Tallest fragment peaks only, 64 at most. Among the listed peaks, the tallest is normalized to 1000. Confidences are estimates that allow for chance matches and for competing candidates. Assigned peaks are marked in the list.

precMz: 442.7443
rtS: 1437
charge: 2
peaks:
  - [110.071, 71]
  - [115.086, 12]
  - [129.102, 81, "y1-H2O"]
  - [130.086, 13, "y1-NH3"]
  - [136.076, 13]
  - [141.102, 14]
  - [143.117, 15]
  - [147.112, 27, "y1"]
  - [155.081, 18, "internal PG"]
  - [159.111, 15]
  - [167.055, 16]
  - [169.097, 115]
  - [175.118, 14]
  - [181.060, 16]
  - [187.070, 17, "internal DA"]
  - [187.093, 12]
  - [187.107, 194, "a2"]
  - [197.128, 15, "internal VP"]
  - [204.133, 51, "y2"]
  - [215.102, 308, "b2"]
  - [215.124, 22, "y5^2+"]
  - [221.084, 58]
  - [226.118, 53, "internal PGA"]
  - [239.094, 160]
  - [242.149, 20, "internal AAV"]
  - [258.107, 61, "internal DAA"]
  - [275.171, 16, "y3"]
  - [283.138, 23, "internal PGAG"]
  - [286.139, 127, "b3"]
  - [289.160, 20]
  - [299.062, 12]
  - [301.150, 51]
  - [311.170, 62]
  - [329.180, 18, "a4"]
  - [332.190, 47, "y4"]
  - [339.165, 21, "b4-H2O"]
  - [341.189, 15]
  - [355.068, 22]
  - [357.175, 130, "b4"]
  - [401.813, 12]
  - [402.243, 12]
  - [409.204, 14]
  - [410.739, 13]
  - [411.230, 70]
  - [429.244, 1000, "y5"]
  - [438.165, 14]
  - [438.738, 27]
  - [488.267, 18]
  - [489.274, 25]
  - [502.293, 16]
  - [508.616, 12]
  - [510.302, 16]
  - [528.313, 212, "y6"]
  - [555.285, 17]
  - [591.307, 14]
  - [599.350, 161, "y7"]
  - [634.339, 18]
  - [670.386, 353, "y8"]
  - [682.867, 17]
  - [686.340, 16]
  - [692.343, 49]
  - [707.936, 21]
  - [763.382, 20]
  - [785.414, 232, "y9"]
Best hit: VDAAVPGAGK (confidence 99%)
Mods: none | Molecular formula: C38H65N11O13 | Calculated mass: 883.4763 Da | Explained intensity: 74% | Bonds covered: 9 of 9 | From protein: Phostensin (PPP1R18, Q6NYC8) | Position in protein: 494-503 | Organism: Homo sapiens

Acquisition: Sample origin: Homo sapiens. These are HCD spectra.